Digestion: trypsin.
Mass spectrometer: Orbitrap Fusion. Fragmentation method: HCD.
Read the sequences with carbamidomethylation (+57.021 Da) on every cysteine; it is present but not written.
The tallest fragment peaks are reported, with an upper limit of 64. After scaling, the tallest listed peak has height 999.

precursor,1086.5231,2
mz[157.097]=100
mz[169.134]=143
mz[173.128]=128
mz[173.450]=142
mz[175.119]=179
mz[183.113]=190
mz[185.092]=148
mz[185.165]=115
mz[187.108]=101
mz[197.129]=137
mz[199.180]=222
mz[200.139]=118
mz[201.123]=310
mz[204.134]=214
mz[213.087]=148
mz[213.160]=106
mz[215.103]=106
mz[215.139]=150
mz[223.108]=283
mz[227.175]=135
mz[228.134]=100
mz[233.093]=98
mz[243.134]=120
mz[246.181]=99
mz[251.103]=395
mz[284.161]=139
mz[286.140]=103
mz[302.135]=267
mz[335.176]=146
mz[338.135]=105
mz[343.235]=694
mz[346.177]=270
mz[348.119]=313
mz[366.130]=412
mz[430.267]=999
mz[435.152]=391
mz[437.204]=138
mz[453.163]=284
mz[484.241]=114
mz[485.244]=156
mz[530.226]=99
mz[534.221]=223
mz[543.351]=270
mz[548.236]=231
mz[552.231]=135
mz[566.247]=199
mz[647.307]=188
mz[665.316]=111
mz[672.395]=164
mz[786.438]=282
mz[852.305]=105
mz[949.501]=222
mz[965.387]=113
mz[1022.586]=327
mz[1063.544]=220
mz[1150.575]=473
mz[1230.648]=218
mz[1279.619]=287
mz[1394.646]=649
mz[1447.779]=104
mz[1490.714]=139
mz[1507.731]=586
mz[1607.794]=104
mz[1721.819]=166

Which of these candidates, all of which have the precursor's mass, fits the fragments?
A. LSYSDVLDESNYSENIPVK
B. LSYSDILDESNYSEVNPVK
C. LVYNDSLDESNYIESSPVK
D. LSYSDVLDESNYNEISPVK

Best fit: D
b and y ions with a match: 13 for A, 5 for B, 4 for C and 16 for D.

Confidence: near certain
Assignments:
- y2+, 246.181
- y3+, 343.235
- y4+, 430.267
- y5+, 543.351
- y6+, 672.395
- y7+, 786.438
- y8+, 949.501
- y9+, 1063.544
- y10+, 1150.575
- y11+, 1279.619
- y12+, 1394.646
- y13+, 1507.731
- y15+, 1721.819
- b2+, 201.123
- b5+, 566.247
- b6+, 665.316
- y13-NH3+, 1490.714
- b2-H2O+, 183.113
- b3-H2O+, 346.177
- b5-H2O+, 548.236
- b6-H2O+, 647.307
- a2+, 173.128
- internal SP-CO, 157.097
- internal PV-CO, 169.134
- internal SP, 185.092
- internal VL-CO, 185.165
- internal DV-CO, 187.108
- internal PV, 197.129
- internal VL, 213.160
- internal DV, 215.103
- internal EI-CO, 215.139
- internal SY-CO, 223.108
- internal SY-H2O, 233.093
- internal EI, 243.134
- internal SY, 251.103
- internal SPV, 284.161
- internal SDV, 302.135
- internal SYS, 338.135
- internal YSD-H2O, 348.119
- internal YSD, 366.130
- internal SYSD, 453.163